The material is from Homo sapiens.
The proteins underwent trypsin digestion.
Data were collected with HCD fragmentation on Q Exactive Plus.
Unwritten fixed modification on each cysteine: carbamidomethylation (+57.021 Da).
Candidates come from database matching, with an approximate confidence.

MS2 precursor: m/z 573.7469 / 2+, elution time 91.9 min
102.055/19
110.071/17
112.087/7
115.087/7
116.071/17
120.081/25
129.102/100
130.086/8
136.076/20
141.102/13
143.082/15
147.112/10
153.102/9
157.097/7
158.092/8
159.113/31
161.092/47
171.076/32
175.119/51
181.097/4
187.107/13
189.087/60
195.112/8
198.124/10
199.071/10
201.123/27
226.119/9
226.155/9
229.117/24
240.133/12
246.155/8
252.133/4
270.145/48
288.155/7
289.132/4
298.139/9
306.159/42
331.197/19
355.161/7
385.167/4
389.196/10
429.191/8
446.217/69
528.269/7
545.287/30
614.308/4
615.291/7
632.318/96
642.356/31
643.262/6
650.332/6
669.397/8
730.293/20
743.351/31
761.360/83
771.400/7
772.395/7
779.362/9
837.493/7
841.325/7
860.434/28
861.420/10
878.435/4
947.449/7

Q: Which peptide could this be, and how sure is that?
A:
* TSVESVGT[Phospho]MR [99%]

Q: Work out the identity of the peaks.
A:
ion	m/z
imm. E	102.055
imm. R-NH3	112.087
VG-CO internal	129.102
VG internal	157.097
y1-NH3	158.092
SV-CO internal	159.113
a2	161.092
b2-H2O	171.076
y1	175.119
SV internal	187.107
b2	189.087
VE-CO internal	201.123
VE internal	229.117
b3-H2O	270.145
b3	288.155
y2-NH3	289.132
y2	306.159
y3-H3PO4	389.196
y4-H3PO4	446.217
y5-H3PO4	545.287
y6-H3PO4	632.318
y5	643.262
y6	730.293
b8-H3PO4	743.351
y7-H3PO4	761.360
b8	841.325
y8-H3PO4	860.434